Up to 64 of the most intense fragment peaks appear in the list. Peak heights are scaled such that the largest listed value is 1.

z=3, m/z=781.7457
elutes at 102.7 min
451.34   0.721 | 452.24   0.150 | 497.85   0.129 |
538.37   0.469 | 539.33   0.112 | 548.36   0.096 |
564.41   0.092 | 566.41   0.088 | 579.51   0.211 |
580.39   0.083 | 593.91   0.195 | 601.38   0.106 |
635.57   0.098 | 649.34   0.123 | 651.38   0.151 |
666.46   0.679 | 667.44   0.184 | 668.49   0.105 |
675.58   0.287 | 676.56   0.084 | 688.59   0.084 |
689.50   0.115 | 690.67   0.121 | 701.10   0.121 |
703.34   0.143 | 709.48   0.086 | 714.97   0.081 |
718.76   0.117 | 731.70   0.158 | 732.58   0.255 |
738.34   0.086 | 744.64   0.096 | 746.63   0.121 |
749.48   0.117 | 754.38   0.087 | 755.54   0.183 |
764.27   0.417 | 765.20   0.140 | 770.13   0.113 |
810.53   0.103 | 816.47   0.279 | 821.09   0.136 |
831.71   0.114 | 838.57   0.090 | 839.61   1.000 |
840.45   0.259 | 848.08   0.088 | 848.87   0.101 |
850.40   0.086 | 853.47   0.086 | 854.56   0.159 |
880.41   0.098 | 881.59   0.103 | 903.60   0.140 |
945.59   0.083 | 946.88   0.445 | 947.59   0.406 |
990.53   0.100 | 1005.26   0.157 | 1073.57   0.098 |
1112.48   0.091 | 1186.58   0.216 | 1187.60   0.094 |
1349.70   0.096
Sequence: NM[+15.9949]AEQIIQEIYSQIQSK[+304.2071]
How sure: 99%
Elemental formula: C95[13C]7H168N24[15N]2O34S
Monoisotopic mass: 2342.2113 Da
Bonds covered: 8 of 16
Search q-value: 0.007
From protein: Transketolase (TKT, P29401)
Residues: 265-281
Organism: Homo sapiens
Measured neutral mass: 2342.215 Da
Marked peaks: y1 = 451.34, y2 = 538.37, y3 = 666.46, y6^2 = 497.85, y7^2 = 579.51, y10^2 = 764.27, y11^2 = 821.09, b6 = 703.34, b7 = 816.47, b9 = 1073.57, b10 = 1186.58, b10^2 = 593.91, b11 = 1349.70, b11^2 = 675.58, b14^2 = 839.61, b15^2 = 903.60, b16^2 = 946.88, y1 isotope = 452.24, y2 isotope = 539.33, y3 isotope = 667.44, b10 isotope = 1187.60

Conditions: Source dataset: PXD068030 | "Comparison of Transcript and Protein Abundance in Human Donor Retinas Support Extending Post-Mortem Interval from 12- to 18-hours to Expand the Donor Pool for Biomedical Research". Sampled organism(s): Homo sapiens. Recorded for this sample: material: retina (macular punch inferior to fovea); mixed in multiplex: post-mortem interval 12 h and 18 h, 7 donors; fraction: high pH fraction 29% acetonitrile. The digest was prepared with trypsin. Precursors were fragmented using CID; instrument: Orbitrap Eclipse. Expect fragment mass errors of up to 0.5 m/z.